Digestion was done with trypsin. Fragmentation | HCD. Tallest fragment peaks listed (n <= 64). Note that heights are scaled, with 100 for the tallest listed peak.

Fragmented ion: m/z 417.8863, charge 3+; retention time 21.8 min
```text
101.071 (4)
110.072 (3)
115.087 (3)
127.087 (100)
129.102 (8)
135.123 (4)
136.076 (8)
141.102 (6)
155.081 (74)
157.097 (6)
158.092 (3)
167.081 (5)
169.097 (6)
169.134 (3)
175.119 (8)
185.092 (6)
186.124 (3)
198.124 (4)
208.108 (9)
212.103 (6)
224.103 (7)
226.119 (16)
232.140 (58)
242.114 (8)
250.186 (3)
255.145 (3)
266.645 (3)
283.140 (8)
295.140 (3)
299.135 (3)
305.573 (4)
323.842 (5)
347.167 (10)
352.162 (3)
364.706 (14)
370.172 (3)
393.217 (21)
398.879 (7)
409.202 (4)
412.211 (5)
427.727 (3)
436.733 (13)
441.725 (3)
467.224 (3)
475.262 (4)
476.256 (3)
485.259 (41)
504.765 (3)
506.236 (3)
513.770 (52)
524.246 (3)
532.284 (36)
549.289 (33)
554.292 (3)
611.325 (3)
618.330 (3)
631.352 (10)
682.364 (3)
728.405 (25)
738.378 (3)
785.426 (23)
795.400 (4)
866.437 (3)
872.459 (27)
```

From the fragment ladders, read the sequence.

The uncharged mass of the precursor at m/z 417.8863 (3+) is 1250.637 Da.

In the y series, reading runs from the C-terminus and begins at water plus a proton (19.018):
y1 175.119: +156.101 = R
y2 232.140: +57.021 = G
y3 347.167: +115.027 = D
y4 475.262: +128.095 = K
y5 532.284: +57.022 = G
y6 631.352: +99.068 = V
y7 728.405: +97.053 = P
y8 785.426: +57.021 = G
y9 872.459: +87.033 = S
What is left from the last y ion to MH+: 379.19 = a gap, left open

b series, N-terminal end first, starting from the mass of a proton (1.007):
b2 155.081: +154.074 = a gap that fits G + P (order open)
b3 226.119: +71.038 = A
b4 283.140: +57.021 = G
b6 467.224: +184.084 = a gap that fits P + S (order open)
b7 524.246: +57.022 = G

The complement of y 872.459 lies 97.05 from b 283.140: P

Sequence with mass gaps: {154.074}AGPSGPVGKDGR.

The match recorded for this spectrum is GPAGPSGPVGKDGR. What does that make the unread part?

154.074 Da is GP, whose residues add up to 154.074.
Calculated mass 1250.637 Da; observed 1250.637 Da.

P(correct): 0.99
Peaks accounted for: 127.087 = a2; 155.081 = b2; 232.140 = y2; 513.770 = y11^2+; 485.259 = y10^2+; 532.284 = y5; 549.289 = y12^2+; 872.459 = y9; 728.405 = y7; 785.426 = y8; 393.217 = y8^2+; 226.119 = b3; 364.706 = y7^2+; 436.733 = y9^2+; 347.167 = y3; 631.352 = y6; 208.108 = b3-18; 175.119 = y1; 283.140 = b4; 129.102 = internal VG-28; 242.114 = internal GPS; 224.103 = internal GPS-18; 398.879 = y13^3+; 141.102 = internal PA-28; 157.097 = internal VG; 185.092 = internal PS; 169.097 = internal PA; 412.211 = parent-17^3+; 167.081 = internal PS-18; 475.262 = y4; 198.124 = a3; 427.727 = y9-18^2+; 506.236 = b7-18; 554.292 = internal PVGKDG; 524.246 = b7; 504.765 = y11-18^2+; 467.224 = b6; 476.256 = y10-18^2+; 299.135 = internal GPSG; 266.645 = y5^2+; 158.092 = y1-17; 186.124 = internal GK; 255.145 = a4